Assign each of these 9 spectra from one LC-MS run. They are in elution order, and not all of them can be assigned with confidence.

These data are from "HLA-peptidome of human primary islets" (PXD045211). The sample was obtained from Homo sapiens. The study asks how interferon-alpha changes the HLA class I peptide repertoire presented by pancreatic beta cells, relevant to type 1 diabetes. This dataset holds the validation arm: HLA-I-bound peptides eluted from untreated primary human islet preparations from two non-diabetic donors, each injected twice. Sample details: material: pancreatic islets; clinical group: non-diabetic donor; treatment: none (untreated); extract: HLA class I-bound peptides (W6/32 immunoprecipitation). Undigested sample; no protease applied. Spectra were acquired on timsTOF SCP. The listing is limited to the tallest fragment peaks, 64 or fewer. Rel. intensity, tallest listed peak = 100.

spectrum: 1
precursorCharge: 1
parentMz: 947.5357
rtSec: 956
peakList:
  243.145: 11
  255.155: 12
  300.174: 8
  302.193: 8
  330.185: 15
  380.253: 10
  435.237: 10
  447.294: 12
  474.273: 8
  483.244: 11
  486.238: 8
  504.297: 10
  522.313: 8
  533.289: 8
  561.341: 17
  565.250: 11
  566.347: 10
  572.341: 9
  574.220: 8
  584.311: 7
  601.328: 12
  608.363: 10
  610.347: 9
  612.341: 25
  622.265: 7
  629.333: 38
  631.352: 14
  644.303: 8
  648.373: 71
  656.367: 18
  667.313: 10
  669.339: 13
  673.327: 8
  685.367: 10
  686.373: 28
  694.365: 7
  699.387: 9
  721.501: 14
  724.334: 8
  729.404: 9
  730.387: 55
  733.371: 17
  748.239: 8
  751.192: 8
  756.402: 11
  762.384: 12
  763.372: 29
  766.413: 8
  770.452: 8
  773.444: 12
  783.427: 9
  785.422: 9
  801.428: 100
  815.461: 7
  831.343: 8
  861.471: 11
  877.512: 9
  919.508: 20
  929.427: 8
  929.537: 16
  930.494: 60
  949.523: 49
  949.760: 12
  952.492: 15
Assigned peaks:
m/z 300.174: b2
m/z 447.294: y4
m/z 483.244: b4-H2O
m/z 561.341: y5
m/z 629.333: b5
m/z 631.352: y6-NH3
m/z 648.373: y6
m/z 730.387: b6
m/z 773.444: a7
m/z 783.427: b7-H2O
m/z 801.428: b7
m/z 929.537: parent-H2O
m/z 930.494: parent-NH3
What it could be:
1. WISNKTAK: very likely, 95%

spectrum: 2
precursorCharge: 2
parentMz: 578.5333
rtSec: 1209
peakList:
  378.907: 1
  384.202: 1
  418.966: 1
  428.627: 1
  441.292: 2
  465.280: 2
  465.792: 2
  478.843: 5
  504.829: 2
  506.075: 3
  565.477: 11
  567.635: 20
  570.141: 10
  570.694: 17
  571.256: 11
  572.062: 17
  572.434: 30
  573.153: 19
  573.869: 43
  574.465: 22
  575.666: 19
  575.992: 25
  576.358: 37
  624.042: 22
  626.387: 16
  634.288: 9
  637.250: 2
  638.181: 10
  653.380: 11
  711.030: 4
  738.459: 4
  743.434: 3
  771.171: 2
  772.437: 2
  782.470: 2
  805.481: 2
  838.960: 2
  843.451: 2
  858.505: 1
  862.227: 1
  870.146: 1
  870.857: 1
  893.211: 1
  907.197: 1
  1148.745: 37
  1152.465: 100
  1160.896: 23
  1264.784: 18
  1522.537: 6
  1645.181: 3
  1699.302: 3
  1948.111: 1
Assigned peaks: nothing assigned
What it could be: unassigned

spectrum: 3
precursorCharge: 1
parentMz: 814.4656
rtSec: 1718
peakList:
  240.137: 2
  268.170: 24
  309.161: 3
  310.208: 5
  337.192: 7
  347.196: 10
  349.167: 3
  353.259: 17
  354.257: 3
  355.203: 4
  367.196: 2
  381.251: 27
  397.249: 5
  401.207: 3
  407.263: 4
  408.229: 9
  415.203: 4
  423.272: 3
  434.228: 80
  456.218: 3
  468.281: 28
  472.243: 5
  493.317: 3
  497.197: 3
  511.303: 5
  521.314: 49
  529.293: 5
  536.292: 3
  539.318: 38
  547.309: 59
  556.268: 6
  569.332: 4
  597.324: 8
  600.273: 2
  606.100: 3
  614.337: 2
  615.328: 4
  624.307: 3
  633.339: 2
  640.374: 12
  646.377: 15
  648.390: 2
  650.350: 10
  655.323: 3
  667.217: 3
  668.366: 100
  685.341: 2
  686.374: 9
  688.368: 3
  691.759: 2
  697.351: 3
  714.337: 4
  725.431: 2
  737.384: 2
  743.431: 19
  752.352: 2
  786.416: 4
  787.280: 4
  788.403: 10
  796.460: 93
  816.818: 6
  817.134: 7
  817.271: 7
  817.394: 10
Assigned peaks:
m/z 268.170: b3
m/z 310.208: int PVI
m/z 347.196: y3
m/z 353.259: a4
m/z 354.257: a4 isotope
m/z 381.251: b4
m/z 397.249: int PVIS
m/z 401.207: int ISAE
m/z 434.228: y4
m/z 468.281: b5
m/z 521.314: b6-H2O
m/z 529.293: y5-H2O
m/z 539.318: b6
m/z 547.309: y5
m/z 597.324: int PVISAE
m/z 640.374: a7
m/z 646.377: y6
m/z 650.350: b7-H2O
m/z 668.366: b7
m/z 725.431: y7-H2O
m/z 743.431: y7
m/z 796.460: parent-H2O
What it could be:
1. APVISAEK: near certain, 98%

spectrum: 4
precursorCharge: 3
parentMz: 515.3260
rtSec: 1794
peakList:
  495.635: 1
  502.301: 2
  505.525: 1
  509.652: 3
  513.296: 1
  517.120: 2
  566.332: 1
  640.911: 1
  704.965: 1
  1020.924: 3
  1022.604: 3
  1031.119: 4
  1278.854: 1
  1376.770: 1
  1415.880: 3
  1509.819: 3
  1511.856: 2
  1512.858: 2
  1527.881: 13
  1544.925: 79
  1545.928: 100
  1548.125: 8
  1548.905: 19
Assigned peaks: nothing assigned
What it could be: not identified

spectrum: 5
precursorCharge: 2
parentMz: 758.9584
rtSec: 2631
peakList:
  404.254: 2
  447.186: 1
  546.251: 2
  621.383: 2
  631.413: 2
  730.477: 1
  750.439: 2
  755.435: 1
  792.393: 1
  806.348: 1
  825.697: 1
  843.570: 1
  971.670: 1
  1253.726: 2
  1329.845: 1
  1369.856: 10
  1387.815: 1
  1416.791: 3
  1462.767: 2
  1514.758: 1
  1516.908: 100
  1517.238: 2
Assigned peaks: nothing assigned
What it could be: unassigned

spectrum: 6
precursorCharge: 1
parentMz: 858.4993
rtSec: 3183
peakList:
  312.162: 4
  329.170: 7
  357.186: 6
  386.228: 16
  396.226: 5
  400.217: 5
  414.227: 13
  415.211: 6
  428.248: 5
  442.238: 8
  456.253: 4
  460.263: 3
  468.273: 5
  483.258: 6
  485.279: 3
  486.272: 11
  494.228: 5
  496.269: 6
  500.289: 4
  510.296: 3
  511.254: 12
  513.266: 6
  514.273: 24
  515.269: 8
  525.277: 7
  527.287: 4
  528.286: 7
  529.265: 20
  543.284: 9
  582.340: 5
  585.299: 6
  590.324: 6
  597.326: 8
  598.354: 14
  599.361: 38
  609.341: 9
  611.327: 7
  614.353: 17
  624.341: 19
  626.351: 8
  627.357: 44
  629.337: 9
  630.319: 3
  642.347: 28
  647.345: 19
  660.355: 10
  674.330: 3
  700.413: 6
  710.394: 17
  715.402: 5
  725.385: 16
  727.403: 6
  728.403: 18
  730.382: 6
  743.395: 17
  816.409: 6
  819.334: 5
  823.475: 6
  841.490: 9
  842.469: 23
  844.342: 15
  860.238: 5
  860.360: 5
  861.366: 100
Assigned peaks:
m/z 428.248: a5
m/z 456.253: b5
m/z 460.263: y5
m/z 485.279: a6
m/z 513.266: b6
m/z 598.354: a7
m/z 626.351: b7
m/z 727.403: b8
m/z 841.490: parent-NH3
What it could be:
1. VLGEGGITL: very likely, 90%

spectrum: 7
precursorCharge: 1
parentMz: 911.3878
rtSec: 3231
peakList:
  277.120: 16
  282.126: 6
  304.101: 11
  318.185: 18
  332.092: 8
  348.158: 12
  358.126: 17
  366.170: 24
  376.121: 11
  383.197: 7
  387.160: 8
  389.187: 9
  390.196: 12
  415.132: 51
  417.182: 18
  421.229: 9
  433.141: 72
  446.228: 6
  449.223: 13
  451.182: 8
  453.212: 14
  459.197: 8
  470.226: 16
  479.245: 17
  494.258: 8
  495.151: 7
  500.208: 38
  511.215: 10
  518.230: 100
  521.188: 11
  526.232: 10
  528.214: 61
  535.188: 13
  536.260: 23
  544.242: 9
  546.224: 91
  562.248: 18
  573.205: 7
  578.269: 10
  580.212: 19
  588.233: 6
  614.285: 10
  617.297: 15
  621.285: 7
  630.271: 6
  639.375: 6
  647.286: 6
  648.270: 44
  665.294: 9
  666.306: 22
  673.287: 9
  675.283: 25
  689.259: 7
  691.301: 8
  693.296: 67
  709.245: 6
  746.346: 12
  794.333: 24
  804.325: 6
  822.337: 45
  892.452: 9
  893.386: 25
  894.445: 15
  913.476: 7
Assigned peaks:
m/z 277.120: int FE
m/z 304.101: int DMG
m/z 318.185: int GLF
m/z 348.158: y3-H2O
m/z 366.170: y3
m/z 376.121: b3
m/z 415.132: b4-H2O
m/z 417.182: int DMGL
m/z 433.141: b4
m/z 449.223: int MGLF
m/z 479.245: y4
m/z 518.230: a5
m/z 528.214: b5-H2O
m/z 536.260: y5
m/z 546.224: b5
m/z 665.294: a6
m/z 675.283: b6-H2O
m/z 693.296: b6
m/z 794.333: a7
m/z 804.325: b7-H2O
m/z 822.337: b7
m/z 893.386: parent-H2O
What it could be:
1. EDMGLFEA: very likely, 95%

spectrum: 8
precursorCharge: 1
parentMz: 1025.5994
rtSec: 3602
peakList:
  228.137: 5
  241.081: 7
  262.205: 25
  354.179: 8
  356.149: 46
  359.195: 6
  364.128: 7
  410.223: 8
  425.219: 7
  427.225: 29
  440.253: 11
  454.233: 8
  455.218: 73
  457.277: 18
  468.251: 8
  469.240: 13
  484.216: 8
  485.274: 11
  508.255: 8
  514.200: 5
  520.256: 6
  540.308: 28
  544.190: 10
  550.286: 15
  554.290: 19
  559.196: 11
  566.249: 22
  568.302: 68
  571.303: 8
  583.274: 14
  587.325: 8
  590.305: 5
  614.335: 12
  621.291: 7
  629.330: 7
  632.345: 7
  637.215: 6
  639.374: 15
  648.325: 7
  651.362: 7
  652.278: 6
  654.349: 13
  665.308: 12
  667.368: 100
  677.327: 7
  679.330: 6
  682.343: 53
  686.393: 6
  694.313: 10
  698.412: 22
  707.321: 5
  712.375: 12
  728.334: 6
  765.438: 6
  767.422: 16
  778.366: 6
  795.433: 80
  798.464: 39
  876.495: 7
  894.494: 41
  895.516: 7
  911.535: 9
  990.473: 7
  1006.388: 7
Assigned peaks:
m/z 228.137: b2
m/z 356.149: int PEE
m/z 454.233: b4
m/z 455.218: int PEEV
m/z 566.249: b5-NH3
m/z 568.302: int PEEVL
m/z 583.274: b5
m/z 654.349: a6
m/z 665.308: b6-NH3
m/z 667.368: int PEEVLV
m/z 682.343: b6
m/z 767.422: a7
m/z 795.433: b7
m/z 798.464: y7
m/z 876.495: b8-H2O
m/z 894.494: b8
What it could be:
1. VQPEEVLVI: very likely, 95%

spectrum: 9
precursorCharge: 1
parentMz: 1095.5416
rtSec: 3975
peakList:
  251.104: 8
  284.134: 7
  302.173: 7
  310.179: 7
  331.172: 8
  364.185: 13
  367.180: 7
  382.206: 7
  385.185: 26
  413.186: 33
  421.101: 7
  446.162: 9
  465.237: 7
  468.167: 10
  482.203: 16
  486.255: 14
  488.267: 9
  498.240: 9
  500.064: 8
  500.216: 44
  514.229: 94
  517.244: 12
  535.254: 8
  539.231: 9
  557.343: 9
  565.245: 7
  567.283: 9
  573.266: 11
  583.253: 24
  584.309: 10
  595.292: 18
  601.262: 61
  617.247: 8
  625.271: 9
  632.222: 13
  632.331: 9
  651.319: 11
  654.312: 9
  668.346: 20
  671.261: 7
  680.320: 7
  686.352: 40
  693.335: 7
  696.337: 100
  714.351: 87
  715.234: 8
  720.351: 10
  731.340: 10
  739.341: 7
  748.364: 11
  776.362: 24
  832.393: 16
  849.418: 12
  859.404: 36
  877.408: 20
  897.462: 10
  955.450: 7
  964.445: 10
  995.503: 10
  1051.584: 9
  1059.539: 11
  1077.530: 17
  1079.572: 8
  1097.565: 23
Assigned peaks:
m/z 251.104: int YS
m/z 364.185: y3-H2O
m/z 382.206: y3
m/z 385.185: b3
m/z 413.186: int PWE
m/z 500.216: int PWES
m/z 514.229: b4
m/z 573.266: a5
m/z 583.253: b5-H2O
m/z 601.262: b5
m/z 686.352: a6
m/z 693.335: y6-H2O
m/z 696.337: b6-H2O
m/z 714.351: b6
m/z 776.362: int PWESLY
m/z 849.418: a7
m/z 859.404: b7-H2O
m/z 877.408: b7
m/z 897.462: y7
m/z 964.445: b8
m/z 1077.530: parent-H2O
What it could be:
1. TPWESLYSL: near certain, 98%